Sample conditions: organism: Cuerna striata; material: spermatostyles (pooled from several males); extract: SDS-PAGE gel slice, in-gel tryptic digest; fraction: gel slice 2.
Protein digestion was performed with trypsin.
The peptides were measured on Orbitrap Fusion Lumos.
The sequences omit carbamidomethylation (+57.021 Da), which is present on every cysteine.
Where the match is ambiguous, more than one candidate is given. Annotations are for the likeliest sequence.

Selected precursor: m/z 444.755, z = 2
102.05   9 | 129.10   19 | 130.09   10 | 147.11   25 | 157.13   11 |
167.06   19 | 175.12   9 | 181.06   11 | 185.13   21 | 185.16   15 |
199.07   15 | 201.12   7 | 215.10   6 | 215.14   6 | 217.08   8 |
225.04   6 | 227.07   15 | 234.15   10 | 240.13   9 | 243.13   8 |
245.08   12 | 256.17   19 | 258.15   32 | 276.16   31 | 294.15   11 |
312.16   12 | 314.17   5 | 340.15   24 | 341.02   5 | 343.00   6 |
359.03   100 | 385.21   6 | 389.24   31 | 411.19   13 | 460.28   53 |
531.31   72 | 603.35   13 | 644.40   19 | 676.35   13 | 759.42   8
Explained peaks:
y1 147.11
y2 234.15
y6 676.35
y1-H2O 129.10
y1-NH3 130.09
a2 185.16
Interpretation: LVDVLDSK
Match probability: 0.90
Also possible: none
Mods: none
Calculated mass: 887.4964 Da
Intensity explained: 13%
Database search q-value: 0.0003
Observed mass: 887.495 Da
Residues the ladder does not order: L1-V2, D3-D6
Probable second peptide in the scan: EDLAALEK (2+), giving b2 245.08, y2 276.16, y3 389.24, y4 460.28, y5 531.31, y6 644.40, y7 759.42